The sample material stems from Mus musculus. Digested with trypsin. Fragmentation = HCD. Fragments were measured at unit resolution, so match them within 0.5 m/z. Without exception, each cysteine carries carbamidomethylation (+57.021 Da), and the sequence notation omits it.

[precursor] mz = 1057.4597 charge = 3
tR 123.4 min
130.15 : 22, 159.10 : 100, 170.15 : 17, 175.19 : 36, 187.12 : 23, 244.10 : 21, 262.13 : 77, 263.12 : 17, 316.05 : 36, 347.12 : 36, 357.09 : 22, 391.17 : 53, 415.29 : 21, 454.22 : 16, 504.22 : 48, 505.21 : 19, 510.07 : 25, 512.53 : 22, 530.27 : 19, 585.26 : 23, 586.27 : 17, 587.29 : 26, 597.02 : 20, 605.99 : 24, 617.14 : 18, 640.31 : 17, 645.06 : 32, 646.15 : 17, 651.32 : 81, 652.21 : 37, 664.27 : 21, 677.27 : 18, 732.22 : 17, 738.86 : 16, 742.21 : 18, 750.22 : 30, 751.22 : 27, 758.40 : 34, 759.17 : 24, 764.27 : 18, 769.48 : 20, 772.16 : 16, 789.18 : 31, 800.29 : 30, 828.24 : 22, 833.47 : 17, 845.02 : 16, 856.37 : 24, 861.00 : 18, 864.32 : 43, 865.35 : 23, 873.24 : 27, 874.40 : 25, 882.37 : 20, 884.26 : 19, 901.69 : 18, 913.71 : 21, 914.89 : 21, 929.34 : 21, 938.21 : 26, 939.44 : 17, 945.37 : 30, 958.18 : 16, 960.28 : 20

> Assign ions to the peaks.
159.10: immonium W | 651.32: y5 | 262.13: y2 | 391.17: y3 | 504.22: y4 | 864.32: y7 | 652.21: y5 iso1 | 347.12: b2 | 175.19: y1 | 645.06: b5 | 750.22: y6 | 873.24: b7 | 856.37: b7-NH3 | 865.35: y7 iso1 | 244.10: y2-H2O | 505.21: y4 iso1 | 764.27: y13(2+) | 742.21: b6-NH3 | 646.15: b5 iso1

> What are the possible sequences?
WCQGINNLQDVWETSEGECNVM[Oxidation]LESR, 99%